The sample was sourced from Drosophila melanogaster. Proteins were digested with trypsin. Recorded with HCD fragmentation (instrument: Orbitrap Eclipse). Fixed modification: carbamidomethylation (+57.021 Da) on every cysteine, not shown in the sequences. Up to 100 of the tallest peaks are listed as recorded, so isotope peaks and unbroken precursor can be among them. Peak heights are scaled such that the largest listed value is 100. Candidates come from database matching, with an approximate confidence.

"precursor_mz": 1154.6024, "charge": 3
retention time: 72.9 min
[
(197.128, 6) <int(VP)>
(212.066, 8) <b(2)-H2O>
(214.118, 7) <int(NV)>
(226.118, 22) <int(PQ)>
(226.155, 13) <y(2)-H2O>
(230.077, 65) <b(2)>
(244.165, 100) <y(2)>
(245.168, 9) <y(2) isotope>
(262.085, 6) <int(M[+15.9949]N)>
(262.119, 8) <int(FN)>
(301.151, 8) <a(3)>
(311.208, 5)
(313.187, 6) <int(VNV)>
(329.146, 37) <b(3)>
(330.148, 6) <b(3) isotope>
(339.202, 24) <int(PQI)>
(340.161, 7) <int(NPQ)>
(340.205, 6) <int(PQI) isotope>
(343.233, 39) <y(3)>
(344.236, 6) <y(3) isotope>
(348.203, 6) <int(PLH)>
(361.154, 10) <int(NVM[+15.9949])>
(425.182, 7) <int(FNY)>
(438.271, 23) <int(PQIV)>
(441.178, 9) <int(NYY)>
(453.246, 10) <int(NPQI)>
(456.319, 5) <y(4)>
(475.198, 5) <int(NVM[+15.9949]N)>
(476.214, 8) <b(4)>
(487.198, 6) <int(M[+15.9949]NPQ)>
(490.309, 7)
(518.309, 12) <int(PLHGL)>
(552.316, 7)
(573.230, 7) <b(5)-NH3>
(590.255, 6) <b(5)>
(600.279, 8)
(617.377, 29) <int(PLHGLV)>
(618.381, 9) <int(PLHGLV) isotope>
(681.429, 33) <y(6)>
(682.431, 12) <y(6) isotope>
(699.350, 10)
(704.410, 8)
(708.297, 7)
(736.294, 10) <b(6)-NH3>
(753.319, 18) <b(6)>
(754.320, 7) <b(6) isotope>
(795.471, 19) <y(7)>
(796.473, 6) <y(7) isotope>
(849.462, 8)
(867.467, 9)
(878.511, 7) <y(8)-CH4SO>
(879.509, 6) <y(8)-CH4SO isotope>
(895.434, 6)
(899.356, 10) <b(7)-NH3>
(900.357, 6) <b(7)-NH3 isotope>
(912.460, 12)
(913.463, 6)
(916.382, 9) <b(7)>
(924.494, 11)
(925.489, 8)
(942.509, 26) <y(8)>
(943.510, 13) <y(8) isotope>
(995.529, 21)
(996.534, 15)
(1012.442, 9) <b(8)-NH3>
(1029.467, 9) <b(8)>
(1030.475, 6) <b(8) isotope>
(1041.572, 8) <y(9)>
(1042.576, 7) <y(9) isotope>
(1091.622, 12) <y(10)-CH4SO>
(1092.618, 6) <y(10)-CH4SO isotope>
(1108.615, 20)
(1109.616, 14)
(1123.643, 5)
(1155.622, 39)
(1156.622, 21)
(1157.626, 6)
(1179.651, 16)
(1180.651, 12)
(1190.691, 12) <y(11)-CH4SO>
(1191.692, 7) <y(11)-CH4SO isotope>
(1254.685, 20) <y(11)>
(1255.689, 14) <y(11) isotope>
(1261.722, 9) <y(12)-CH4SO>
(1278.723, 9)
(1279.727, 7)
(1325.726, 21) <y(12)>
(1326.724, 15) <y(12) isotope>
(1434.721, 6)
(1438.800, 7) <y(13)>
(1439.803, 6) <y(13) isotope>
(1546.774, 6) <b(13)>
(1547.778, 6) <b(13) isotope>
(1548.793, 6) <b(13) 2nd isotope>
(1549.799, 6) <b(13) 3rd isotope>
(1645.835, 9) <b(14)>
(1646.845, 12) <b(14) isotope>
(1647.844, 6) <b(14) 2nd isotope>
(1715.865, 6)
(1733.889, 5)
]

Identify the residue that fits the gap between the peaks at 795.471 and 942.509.
Delta = 147.038; match: methionine (M) with oxidation (residue mass 147.035).

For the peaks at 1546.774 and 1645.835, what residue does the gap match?
The separation is 99.061, consistent with valine (V) at residue mass 99.068.

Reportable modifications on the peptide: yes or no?
Yes, it bears oxidation on M24.

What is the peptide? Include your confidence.
DNVFNYYIPLHGLVSYGALAVNVM[+15.9949]NPQIVPK
Chance of being right: 99%
Runners-up: none

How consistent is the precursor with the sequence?
The calculated m/z equals 1154.6024; accordingly, the error equals 0.0 ppm.

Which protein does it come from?
GEO09659p1 (Dmel\CG13220, Q6NP72), residues 24 to 54.

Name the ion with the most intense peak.
The ion y(2) gives the peak at m/z 244.165; it corresponds to the last 2 residues (PK), charge 1+.